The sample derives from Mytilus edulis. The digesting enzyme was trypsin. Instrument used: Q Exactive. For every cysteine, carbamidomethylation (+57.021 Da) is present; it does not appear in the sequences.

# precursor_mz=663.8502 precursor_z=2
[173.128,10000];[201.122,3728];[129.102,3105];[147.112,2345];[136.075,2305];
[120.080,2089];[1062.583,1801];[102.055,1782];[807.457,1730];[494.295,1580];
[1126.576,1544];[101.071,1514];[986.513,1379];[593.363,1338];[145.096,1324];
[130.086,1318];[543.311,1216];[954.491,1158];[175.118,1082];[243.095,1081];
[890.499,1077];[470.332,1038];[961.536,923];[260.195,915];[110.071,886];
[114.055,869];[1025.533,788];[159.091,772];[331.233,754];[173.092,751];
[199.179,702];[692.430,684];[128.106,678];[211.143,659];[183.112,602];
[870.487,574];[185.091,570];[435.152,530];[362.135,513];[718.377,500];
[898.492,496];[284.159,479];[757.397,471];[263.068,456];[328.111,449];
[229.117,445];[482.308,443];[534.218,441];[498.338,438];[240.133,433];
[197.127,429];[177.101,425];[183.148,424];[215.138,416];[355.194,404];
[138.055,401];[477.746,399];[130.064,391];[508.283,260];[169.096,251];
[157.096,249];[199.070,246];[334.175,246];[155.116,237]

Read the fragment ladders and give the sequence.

The precursor ion (m/z 663.8502, charge 2+) has a neutral mass of 1325.686 Da.

y series, C-terminal end first, starting from the mass of water plus a proton (19.018):
y1 147.112: +128.094 = K
y2 260.195: +113.083 = L/I
y3 331.233: +71.038 = A
y4 494.295: +163.062 = Y
y5 593.363: +99.068 = V
y6 692.430: +99.067 = V
y7 807.457: +115.027 = D
y8 954.491: +147.034 = M(+15.99)
y9 1025.533: +71.042 = A
y10 1126.576: +101.043 = T
From the last y ion to the intact peptide (MH+): 200.12 = a gap that could be L/I + S, or T + V

Combined: {200.12}TAM[+15.9949]DVVYALK. These steps give only the mass of each gap. Each L may be isoleucine.

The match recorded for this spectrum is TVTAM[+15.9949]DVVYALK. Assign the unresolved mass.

TV accounts for the 200.12 gap (calc. 200.116).
The whole peptide comes to 1325.690 Da, against 1325.686 measured.

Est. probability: 0.99
Peak identities:
y1-H2O 129.102
y1-NH3 130.086
immonium Y 136.075
int(TA-CO) 145.096
y1 147.112
int(TA) 173.092
a2 173.128
b2-H2O 183.112
b2 201.122
y2 260.195
int(M[+15.9949]D) 263.068
b3-H2O 284.159
y3 331.233
int(VYA) 334.175
b4-H2O 355.194
int(M[+15.9949]DV) 362.135
int(TAM[+15.9949]D) 435.152
y8(2+) 477.746
y4 494.295
y5 593.363
y6 692.430
y7 807.457
y8-CH4SO 890.499
y8 954.491
y9-CH4SO 961.536
y9 1025.533
y10-CH4SO 1062.583
y10 1126.576